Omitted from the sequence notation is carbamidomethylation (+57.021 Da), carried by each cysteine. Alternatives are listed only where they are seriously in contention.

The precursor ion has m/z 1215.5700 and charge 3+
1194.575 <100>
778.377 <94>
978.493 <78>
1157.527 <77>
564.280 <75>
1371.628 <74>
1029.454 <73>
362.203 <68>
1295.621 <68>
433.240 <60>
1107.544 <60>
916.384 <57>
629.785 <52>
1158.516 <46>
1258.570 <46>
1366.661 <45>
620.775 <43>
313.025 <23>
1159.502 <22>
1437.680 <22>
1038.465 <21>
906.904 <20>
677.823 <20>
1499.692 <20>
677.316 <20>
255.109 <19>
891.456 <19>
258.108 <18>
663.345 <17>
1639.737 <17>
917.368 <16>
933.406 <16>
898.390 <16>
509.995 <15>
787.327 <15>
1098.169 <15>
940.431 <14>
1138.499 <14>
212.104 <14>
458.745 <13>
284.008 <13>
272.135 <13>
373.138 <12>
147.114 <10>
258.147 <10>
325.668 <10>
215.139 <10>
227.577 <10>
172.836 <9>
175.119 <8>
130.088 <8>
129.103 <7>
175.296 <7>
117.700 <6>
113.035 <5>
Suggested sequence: TFKDRPSESDELQTIQEDSAATSESLDVMASQK via the M+1 peak [likely]; TFKDRPSESDELQ[Deamidated]TIQEDSAATSESLDVMASQK [unlikely]; TFKDRPSESDELQTIQ[Deamidated]EDSAATSESLDVMASQK [unlikely]
From protein: Myelin basic protein (MBP, P02686)
Protein's organism: Homo sapiens
Precursor neutral mass: 3643.688 Da (M+1 peak)
Labelled peaks (first sequence):
129.10	y1-H2O
130.09	y1-NH3
147.11	y1
215.14	TI internal
258.11	QE internal
258.15	y2-NH3
272.14	DR internal
362.20	y3
373.14	QED internal
433.24	y4
564.28	y5
663.35	y6
778.38	y7
891.46	y8
940.43	y18-NH3^2+
978.49	y9
1107.54	y10
1194.58	y11
1295.62	y12
1366.66	y13
1437.68	y14
1639.74	y16

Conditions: Species: Homo sapiens. Fragmentation mode: HCD.